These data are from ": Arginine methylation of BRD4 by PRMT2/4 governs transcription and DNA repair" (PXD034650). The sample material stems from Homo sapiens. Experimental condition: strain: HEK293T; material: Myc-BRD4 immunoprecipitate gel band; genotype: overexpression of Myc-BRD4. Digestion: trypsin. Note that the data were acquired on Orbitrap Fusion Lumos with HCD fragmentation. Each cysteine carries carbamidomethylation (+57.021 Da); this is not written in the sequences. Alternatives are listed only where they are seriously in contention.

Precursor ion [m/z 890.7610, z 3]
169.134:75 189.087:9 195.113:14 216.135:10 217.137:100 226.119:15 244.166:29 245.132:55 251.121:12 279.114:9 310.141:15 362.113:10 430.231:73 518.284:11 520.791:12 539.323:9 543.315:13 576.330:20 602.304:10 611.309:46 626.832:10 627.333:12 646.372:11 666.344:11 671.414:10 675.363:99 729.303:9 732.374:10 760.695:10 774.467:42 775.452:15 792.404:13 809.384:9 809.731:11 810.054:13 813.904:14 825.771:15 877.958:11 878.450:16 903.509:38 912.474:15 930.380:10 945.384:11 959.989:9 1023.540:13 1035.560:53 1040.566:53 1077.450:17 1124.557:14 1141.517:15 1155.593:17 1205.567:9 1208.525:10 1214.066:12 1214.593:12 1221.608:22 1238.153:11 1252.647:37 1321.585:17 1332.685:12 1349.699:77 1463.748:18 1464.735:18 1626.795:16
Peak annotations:
576.330 → y_5
774.467 → y_7 +VV
903.509 → y_8 +E
1040.566 → y_9 +H
520.791 → y_9++
1155.593 → y_10 +D
1252.647 → y_11 +P
626.832 → y_11++
1349.699 → y_12 +P
675.363 → y_12++
1463.748 → y_13 +N
732.374 → y_13++
1626.795 → y_14 +Y
813.904 → y_14++
877.958 → y_15++ +K
809.384 → y_20+++
245.132 → b_2 +LM
1321.585 → b_10
1023.540 → y_9-NH3
1332.685 → y_12-NH3
666.344 → y_12-H2O++
217.137 → a_2
195.113 → internal PP
251.121 → internal MF-CO
279.114 → internal MF
310.141 → internal PPD
362.113 → internal SNC
627.333 → y_11++ isotope
Call: LMFSNCYKYNPPDHEVVAMARK
Confidence in the match: firm, 99%
Explained intensity: 54%; Cleavages seen: 11 of 21